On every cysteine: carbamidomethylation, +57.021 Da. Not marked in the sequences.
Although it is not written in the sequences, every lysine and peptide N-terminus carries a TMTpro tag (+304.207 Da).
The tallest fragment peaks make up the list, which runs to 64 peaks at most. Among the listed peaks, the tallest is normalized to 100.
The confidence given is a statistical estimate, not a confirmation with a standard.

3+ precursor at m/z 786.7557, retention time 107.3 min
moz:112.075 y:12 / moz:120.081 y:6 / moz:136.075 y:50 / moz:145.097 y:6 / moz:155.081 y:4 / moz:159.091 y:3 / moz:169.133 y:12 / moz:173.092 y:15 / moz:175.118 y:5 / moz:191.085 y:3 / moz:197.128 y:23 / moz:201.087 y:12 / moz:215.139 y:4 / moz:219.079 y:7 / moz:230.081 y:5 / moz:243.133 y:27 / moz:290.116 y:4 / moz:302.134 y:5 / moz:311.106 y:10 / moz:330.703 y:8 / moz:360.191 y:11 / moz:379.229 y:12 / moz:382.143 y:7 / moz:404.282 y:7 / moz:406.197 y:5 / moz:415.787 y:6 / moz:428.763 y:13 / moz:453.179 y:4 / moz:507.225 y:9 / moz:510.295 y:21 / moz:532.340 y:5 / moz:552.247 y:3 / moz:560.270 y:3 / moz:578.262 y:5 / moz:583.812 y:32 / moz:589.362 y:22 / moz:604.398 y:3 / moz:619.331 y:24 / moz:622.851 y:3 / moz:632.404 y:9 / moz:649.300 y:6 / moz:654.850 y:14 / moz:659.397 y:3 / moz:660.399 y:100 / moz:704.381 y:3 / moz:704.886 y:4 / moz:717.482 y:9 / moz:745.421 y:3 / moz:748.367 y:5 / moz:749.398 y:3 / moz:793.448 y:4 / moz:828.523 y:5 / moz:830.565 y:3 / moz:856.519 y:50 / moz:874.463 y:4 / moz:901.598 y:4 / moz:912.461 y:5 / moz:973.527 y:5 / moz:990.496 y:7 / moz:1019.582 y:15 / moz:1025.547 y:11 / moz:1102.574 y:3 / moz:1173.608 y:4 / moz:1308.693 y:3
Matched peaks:
136.075: imm Y
145.097: internal TA-CO
155.081: internal TA-H2O
169.133: internal PV-CO
173.092: internal TA
191.085: internal M(ox)A-CO
197.128: internal PV
201.087: internal AE
215.139: internal LT
219.079: internal M(ox)A
243.133: y2-H2O
290.116: internal M(ox)AA
302.134: internal TAE
311.106: internal YM(ox)
360.191: internal PVY
382.143: internal YM(ox)A
404.282: b1
406.197: internal LEY
453.179: internal YM(ox)AA
507.225: internal PVYM(ox)
532.340: b3
578.262: internal PVYM(ox)A
589.362: b4
632.404: a5
649.300: internal PVYM(ox)AA
660.399: b5
828.523: a7
856.519: b7
1019.582: b8
1308.693: b11
Matches:
1. VGAGAPVYM(ox)AAVLEYLTAEI - 0.90
Mods: oxidation on M9; Elemental formula: C102[13C]7H173N21[15N]2O32S; Calculated mass: 2357.2513 Da; Mass error: -2.6 ppm; Share of listed intensity explained: 64%; Termini: one end was not made by the enzyme; Stretches of unproven order: G2-A3, P6-V7, M9-A11, V12-I20

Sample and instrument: Species: Homo sapiens. Peptides were generated by digestion with trypsin. Acquisition details: instrument Orbitrap Exploris 480, fragmentation HCD.